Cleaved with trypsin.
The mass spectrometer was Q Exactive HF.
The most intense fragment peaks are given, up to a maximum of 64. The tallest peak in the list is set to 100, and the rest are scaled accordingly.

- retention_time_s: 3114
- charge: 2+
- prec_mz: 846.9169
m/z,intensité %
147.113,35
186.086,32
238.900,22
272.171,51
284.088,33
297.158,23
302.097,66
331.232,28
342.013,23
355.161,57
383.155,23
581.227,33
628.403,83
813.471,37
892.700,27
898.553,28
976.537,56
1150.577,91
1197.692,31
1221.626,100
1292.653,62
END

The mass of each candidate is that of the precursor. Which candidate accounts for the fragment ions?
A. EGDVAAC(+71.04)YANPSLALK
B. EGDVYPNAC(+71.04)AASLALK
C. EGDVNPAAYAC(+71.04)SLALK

(A)
The counts of b and y ions that match are 9 for A, 4 for B and 4 for C.

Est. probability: 99%
Marked peaks: 147.113 (y1), 331.232 (y3), 628.403 (y6), 813.471 (y8), 976.537 (y9), 1150.577 (y10), 1221.626 (y11), 1292.653 (y12), 302.097 (b3), 284.088 (b3-H2O), 383.155 (b4-H2O), 186.086 (int. AN)